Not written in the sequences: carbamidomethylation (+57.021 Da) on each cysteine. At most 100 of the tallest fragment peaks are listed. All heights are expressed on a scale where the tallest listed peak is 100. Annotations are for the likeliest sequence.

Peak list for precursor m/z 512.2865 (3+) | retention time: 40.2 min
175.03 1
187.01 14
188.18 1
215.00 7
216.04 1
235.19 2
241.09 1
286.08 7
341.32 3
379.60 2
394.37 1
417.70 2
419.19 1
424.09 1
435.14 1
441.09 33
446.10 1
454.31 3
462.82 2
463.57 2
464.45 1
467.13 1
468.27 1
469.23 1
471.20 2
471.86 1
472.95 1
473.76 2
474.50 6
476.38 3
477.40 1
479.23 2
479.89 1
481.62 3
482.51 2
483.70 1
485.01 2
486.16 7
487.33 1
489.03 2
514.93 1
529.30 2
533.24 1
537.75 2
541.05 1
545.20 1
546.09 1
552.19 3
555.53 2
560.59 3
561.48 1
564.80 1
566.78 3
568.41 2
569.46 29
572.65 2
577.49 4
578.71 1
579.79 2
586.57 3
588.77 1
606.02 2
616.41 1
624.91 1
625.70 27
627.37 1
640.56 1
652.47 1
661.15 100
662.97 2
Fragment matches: y10²⁺ 625.70 | y11²⁺ +A 661.15 | y11³⁺ 441.09 | b2 +DV 215.00 | a2 187.01
Proposed sequence: DVAIDPHSKRLQR [99%]
Molecular formula: C65H111N23O20
Calculated mass: 1533.8376 Da
Error: +0.1 ppm
Backbone bonds with an ion: 2 of 12
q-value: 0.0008
Source protein: Aconitate hydratase, mitochondrial (SPAC24C9.06c, O13966)
Position in protein: 561-573
Taxon: Schizosaccharomyces pombe
Specificity: one end was not made by the enzyme
Residues the ladder does not order: D1-V2, I4-R13

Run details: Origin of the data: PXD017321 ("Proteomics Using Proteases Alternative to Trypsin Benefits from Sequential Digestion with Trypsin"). Origin (species): Schizosaccharomyces pombe OY26. Tandem mass spectra were obtained on LTQ Orbitrap Elite by means of CID fragmentation. Expect fragment mass errors of up to 0.5 m/z.